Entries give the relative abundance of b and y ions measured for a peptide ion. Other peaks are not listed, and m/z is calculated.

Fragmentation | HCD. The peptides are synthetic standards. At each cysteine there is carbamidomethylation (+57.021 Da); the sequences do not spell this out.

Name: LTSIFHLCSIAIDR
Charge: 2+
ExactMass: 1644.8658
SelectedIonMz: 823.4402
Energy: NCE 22
175.119[64.2%] = y1
215.139[9.7%] = b2
474.267[13.8%] = y4
542.782[41.5%] = y9^2
616.316[47.3%] = y10^2
672.858[12.8%] = y11^2
674.383[21.3%] = y6
699.382[45.8%] = b6
716.374[100.0%] = y12^2
766.898[43.6%] = y13^2
812.466[65.3%] = b7
834.414[98.4%] = y7
947.498[76.3%] = y8
1084.557[99.5%] = y9
1172.613[15.3%] = b10
1231.625[60.3%] = y10
//

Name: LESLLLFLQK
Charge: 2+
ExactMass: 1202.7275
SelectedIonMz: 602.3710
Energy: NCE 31
147.113[11.6%] = y1
243.134[72.1%] = b2
275.171[13.9%] = y2
330.166[27.9%] = b3
388.255[15.9%] = y3
443.250[12.1%] = b4
535.324[35.8%] = y4
556.334[7.7%] = b5
648.408[47.9%] = y5
669.418[2.7%] = b6
761.492[45.8%] = y6
874.576[15.2%] = y7
961.608[100.0%] = y8
1090.651[17.0%] = y9
//

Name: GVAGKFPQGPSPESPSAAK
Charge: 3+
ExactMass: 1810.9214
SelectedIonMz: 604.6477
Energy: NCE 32
147.113[33.8%] = y1
157.097[81.8%] = b2
218.150[8.1%] = y2
228.134[18.9%] = b3
285.156[5.2%] = b4
393.703[60.3%] = y8^2
413.251[4.7%] = b5
473.272[23.5%] = y5
485.746[14.6%] = y10^2
514.256[9.9%] = y11^2
560.304[42.2%] = y6
560.319[42.2%] = b6
626.812[30.9%] = y13^2
626.820[30.9%] = b13^2
689.346[15.9%] = y7
700.346[25.2%] = y14^2
764.394[11.1%] = y15^2
785.430[17.5%] = b8
786.399[94.7%] = y8
792.904[35.8%] = y16^2
828.423[100.0%] = y17^2
842.452[18.7%] = b9
873.431[23.8%] = y9
970.484[20.1%] = y10
1027.505[22.0%] = y11
1252.617[32.3%] = y13
1252.632[32.3%] = b13
//

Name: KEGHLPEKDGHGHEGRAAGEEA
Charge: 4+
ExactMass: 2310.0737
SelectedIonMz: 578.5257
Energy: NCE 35
219.098[4.2%] = y2
226.616[4.3%] = b4^2
283.158[8.3%] = b5^2
452.225[67.1%] = b4
474.901[10.7%] = b13^3
513.734[16.1%] = y10^2
517.767[9.2%] = b9^2
517.915[5.5%] = b14^3
542.244[20.8%] = y11^2
565.309[57.6%] = b5
582.931[100.0%] = y17^3
612.635[6.4%] = b17^3
614.807[13.8%] = b11^2
620.626[6.5%] = y18^3
639.284[21.5%] = y13^2
643.318[13.4%] = b12^2
655.321[11.9%] = b19^3
685.319[19.2%] = y20^3
696.798[21.7%] = y14^2
698.335[75.3%] = b20^3
711.847[5.8%] = b13^2
728.334[53.9%] = y21^3
741.349[67.9%] = b21^3
760.358[17.8%] = y8
760.845[24.4%] = y15^2
825.367[16.8%] = y16^2
873.893[80.6%] = y17^2
889.401[21.7%] = y9
1026.460[5.8%] = y10
//

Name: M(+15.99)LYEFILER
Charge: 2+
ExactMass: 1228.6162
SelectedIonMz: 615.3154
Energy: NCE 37
175.119[49.4%] = y1
261.127[33.9%] = b2
304.162[11.9%] = y2
339.203[0.6%] = y5^2
417.246[26.7%] = y3
424.190[24.2%] = b3
530.330[26.8%] = y4
677.398[65.2%] = y5
700.301[0.6%] = b5
806.441[66.8%] = y6
969.504[100.0%] = y7
1082.588[13.6%] = y8
//

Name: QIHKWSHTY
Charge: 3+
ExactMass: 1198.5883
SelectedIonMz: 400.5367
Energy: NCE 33
182.081[100.0%] = y1
283.129[39.1%] = y2
379.209[14.9%] = b3
420.188[14.3%] = y3
459.241[3.2%] = b7^2
479.730[12.6%] = y7^2
507.220[15.9%] = y4
693.299[11.9%] = y5
821.394[12.7%] = y6
//

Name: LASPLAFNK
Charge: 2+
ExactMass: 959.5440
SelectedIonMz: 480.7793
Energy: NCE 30
147.113[31.3%] = y1
185.128[100.0%] = b2
240.134[6.7%] = y4^2
261.156[11.0%] = y2
272.160[28.5%] = b3
345.203[26.0%] = y6^2
369.213[5.1%] = b4
388.719[13.5%] = y7^2
408.224[11.5%] = y3
479.261[19.7%] = y4
592.345[13.1%] = y5
689.398[23.0%] = y6
776.430[22.4%] = y7
847.467[5.9%] = y8
//

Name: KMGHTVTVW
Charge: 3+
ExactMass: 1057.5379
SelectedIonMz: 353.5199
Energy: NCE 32
205.097[100.0%] = y1
227.615[17.3%] = b4^2
278.139[40.0%] = b5^2
327.673[17.6%] = b6^2
454.223[81.5%] = b4
555.271[45.2%] = b5
654.339[13.0%] = b6
755.387[23.4%] = b7
//

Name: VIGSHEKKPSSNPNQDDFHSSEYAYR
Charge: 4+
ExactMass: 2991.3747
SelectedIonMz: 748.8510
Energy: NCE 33
175.119[22.9%] = y1
213.160[15.0%] = b2
338.182[10.3%] = y2
409.219[7.7%] = y3
494.272[7.1%] = b5
506.728[19.6%] = y8^2
572.283[20.4%] = y4
576.913[6.8%] = y14^3
580.262[18.5%] = y9^2
623.315[10.2%] = b6
701.325[13.5%] = y5
788.357[37.7%] = y6
816.340[6.7%] = y13^2
864.866[38.7%] = y14^2
875.389[100.0%] = y7
879.505[12.4%] = b8
917.440[9.9%] = b17^2
927.415[9.7%] = y24^3
990.974[6.6%] = b18^2
1012.448[28.7%] = y8
1057.446[16.6%] = y18^2
1121.493[9.1%] = y19^2
1159.517[15.9%] = y9
1264.664[7.2%] = b12
1274.544[9.8%] = y10
1389.571[10.7%] = y11
1728.725[6.0%] = y14
//

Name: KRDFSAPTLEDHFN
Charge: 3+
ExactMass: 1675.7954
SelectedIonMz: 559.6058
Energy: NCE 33
133.061[29.4%] = y1
200.619[1.7%] = b3^2
274.153[3.9%] = b4^2
280.129[27.0%] = y2
285.203[5.1%] = b2
317.669[10.2%] = b5^2
331.132[0.7%] = y5^2
353.188[43.3%] = b6^2
387.674[3.5%] = y6^2
400.230[12.6%] = b3
401.714[26.3%] = b7^2
417.188[30.7%] = y3
452.238[17.1%] = b8^2
486.725[71.1%] = y8^2
508.780[4.7%] = b9^2
522.243[2.6%] = y9^2
532.215[19.9%] = y4
547.299[7.6%] = b4
573.301[2.7%] = b10^2
630.815[8.4%] = b11^2
634.331[13.4%] = b5
661.258[28.7%] = y5
699.344[10.2%] = b12^2
705.368[100.0%] = b6
772.878[1.0%] = b13^2
774.342[30.8%] = y6
774.857[0.6%] = y13^2
875.389[28.7%] = y7
903.468[5.2%] = b8
972.442[17.8%] = y8
1043.479[0.6%] = y9
//